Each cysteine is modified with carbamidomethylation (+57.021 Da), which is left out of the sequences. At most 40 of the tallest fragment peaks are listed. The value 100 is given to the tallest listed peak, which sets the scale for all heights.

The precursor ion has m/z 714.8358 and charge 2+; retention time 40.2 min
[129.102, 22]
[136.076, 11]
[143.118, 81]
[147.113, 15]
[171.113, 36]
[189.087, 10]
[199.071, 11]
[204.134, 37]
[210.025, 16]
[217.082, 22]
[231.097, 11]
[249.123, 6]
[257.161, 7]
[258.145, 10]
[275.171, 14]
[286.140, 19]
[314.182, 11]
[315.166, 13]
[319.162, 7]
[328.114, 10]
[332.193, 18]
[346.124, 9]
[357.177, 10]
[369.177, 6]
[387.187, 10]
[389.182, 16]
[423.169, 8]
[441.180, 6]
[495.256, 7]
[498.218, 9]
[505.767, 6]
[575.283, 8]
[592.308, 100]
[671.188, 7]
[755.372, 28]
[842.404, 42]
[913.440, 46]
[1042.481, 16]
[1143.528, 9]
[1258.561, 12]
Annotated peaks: {"129.102": "y(1)-18", "136.076": "imm. Y", "143.118": "a(2)", "147.113": "y(1)", "171.113": "b(2)", "189.087": "int(DT-28)", "199.071": "int(DT-18)", "204.134": "y(2)", "217.082": "int(DT)", "231.097": "int(TE)", "258.145": "a(3)", "286.140": "b(3)", "314.182": "y(3)-18", "315.166": "y(3)-17", "328.114": "int(DTE-18)", "332.193": "y(3)", "346.124": "int(DTE)", "369.177": "b(4)-18", "387.187": "b(4)", "389.182": "int(PYQ)", "495.256": "y(4)", "498.218": "b(5)-18", "575.283": "y(5)-17", "592.308": "y(5)", "755.372": "y(6)", "842.404": "y(7)", "913.440": "y(8)", "1042.481": "y(9)", "1143.528": "y(10)", "1258.561": "y(11)"}
Hits: {"GIDTEASYPYQGK": "99%"}
Formula: C63H93N15O23 | Calculated monoisotopic mass: 1427.6569 Da | Bonds covered: 11 of 12 | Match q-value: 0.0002 | Species: Porites lobata | Residues whose order the peaks leave open: G1-I2

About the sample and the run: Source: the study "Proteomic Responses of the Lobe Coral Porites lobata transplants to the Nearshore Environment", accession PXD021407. Sampled organism(s): Porites lobata. Conditions of this sample: material: coral fragment; extract: host S9 post-mitochondrial protein fraction, tryptic digest. The peptides result from digestion with trypsin. The measurements used Q Exactive as the mass spectrometer and HCD for fragmentation.